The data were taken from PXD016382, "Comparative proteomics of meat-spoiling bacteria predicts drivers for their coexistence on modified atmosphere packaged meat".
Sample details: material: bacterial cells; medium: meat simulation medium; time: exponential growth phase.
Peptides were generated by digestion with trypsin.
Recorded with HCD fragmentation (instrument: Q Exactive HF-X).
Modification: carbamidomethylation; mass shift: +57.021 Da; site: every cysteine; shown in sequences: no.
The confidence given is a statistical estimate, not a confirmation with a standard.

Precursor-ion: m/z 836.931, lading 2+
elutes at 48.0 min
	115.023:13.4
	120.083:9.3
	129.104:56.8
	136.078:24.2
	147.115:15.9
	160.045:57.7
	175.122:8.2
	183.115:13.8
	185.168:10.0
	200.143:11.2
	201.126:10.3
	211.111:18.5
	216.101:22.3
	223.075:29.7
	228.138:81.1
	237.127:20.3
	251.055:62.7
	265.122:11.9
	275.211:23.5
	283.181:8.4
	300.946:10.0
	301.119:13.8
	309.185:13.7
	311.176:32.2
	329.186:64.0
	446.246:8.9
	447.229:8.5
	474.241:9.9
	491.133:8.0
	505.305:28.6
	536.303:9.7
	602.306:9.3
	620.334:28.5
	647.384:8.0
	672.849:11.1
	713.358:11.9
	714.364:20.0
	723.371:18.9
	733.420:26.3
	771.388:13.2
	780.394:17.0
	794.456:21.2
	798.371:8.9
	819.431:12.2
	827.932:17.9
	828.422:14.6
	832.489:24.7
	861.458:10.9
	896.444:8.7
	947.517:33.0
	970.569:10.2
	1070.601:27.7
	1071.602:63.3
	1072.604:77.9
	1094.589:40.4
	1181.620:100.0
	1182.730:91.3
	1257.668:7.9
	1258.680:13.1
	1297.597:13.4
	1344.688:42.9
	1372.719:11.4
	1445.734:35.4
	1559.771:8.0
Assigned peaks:
- 147.115: y1+ +K
- 275.211: y2+ +K
- 505.305: y4+ +TE
- 620.334: y5+ +D
- 733.420: y6+ +L
- 832.489: y7+ +V
- 947.517: y8+ +D
- 1094.589: y9+ +F
- 1181.620: y10+ +S
- 1344.688: y11+ +Y
- 672.849: y11++
- 1445.734: y12+ +T
- 723.371: y12++
- 1559.771: y13+ +N
- 780.394: y13++
- 228.138: b2+ +IN
- 329.186: b3+ +T
- 129.104: y1-H2O+
- 714.364: y12-H2O++
- 771.388: y13-H2O++
- 211.111: b2-NH3+
- 311.176: b3-H2O+
- 474.241: b4-H2O+
- 200.143: a2+
- 827.932: p-H2O++
- 828.422: p-NH3++
- 216.101: NT internal
- 237.127: TY-CO internal
- 265.122: TY internal
- 120.083: F immonium
- 136.078: Y immonium
Possible peptides: {"INTYSFDVLDTEKK": 0.90}
Modified residues: none
Formula: C75H117N17O26
Calculated mass: 1671.8356 Da
Bonds covered: 12 of 13
Order not shown by the fragments: T11-E12